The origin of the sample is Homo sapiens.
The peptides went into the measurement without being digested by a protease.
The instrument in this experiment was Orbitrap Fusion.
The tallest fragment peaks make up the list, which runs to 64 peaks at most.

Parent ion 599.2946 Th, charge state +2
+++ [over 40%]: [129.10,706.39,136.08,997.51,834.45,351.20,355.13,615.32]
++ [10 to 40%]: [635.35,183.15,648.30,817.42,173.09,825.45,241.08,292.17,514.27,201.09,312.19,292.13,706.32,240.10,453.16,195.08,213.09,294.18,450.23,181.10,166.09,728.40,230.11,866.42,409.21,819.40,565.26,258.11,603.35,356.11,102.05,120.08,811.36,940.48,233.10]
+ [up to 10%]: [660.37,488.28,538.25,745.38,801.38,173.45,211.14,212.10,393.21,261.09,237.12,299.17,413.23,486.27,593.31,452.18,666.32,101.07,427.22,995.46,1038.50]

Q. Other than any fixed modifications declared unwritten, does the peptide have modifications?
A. No modifications to list.

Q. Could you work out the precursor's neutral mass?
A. 1196.575 Da, from (m/z − 1.00728) × 2.

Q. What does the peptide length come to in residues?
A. It contains 10 residues.

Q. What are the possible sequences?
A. QEDPITYKGF [98%]

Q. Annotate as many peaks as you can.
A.
a(1) 101.07
imm. E 102.05
imm. F 120.08
imm. Y 136.08
y(1) 166.09
a(2) 230.11
b(2)-H2O 240.10
b(2)-NH3 241.08
b(2) 258.11
int. PIT-H2O 294.18
int. PIT 312.19
y(3) 351.20
b(3)-H2O 355.13
b(3)-NH3 356.11
int. TYK 393.21
y(7)²⁺ 413.23
int. DPIT 427.22
int. TYKG 450.23
b(4)-H2O 452.18
b(4)-NH3 453.16
y(4) 514.27
b(5)-H2O 565.26
int. PITYK 603.35
y(5) 615.32
int. PITYKG 660.37
y(6) 728.40
y(7) 825.45
y(8) 940.48

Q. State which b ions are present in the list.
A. b2.

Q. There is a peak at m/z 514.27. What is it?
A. The signal at m/z 514.27 is annotated y(4): the last 4 residues (YKGF), charge 1+.

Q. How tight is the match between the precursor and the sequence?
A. Theoretical m/z 599.2930; mass error +2.7 ppm.

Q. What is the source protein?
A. Helicase MOV-10 (MOV10, Q9HCE1), residues 407 to 416.